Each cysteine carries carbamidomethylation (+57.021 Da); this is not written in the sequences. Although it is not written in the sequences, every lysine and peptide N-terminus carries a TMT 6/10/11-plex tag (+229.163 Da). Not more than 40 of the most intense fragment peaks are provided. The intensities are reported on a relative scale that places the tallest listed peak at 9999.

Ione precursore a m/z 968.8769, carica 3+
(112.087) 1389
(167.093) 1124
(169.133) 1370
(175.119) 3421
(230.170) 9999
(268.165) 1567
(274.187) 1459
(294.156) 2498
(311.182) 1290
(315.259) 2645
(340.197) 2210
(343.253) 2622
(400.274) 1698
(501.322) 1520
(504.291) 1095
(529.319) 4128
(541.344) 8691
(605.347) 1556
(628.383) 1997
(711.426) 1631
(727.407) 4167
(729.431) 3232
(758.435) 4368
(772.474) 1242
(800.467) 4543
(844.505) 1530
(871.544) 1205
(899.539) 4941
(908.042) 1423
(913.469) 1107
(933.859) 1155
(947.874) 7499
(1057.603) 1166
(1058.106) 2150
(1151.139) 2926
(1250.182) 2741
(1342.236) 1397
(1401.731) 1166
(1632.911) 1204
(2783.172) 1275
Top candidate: LGEVTAVPGRPIPVAQLADADALM[+15.9949]VR - highly likely
Molecular formula: C125[13C]4H219N34[15N]O38S
Calculated monoisotopic mass: 2903.6106 Da
Mass error: -0.6 ppm
Order taken from the database: P8-Q16, L17-D19, A20-D21, A22-M24
Ion assignments:
(112.087) 1389 [imm(R-NH3)]
(167.093) 1124 [?]
(169.133) 1370 [?]
(175.119) 3421 [y1+]
(230.170) 9999 [cleaved tag]
(268.165) 1567 [int. AVP]
(274.187) 1459 [y2+]
(294.156) 2498 [?]
(311.182) 1290 [int. PGR]
(315.259) 2645 [a1+]
(340.197) 2210 [?]
(343.253) 2622 [b1+]
(400.274) 1698 [b2+]
(501.322) 1520 [a3+]
(504.291) 1095 [?]
(529.319) 4128 [b3+]
(541.344) 8691 [y5-CH4SO+]
(605.347) 1556 [y5+]
(628.383) 1997 [b4+]
(711.426) 1631 [b5-H2O+]
(727.407) 4167 [y7-CH4SO+]
(729.431) 3232 [b5+]
(758.435) 4368 [?]
(772.474) 1242 [a6+]
(800.467) 4543 [b6+]
(844.505) 1530 [?]
(871.544) 1205 [a7+]
(899.539) 4941 [b7+]
(908.042) 1423 [b16++]
(913.469) 1107 [y9-CH4SO+]
(933.859) 1155 [?]
(947.874) 7499 [?]
(1057.603) 1166 [b19++]
(1058.106) 2150 [b19++ isotope]
(1151.139) 2926 [?]
(1250.182) 2741 [?]
(1342.236) 1397 [?]
(1401.731) 1166 [?]
(1632.911) 1204 [?]
(2783.172) 1275 [?]

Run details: The peptides come from proteins digested with trypsin.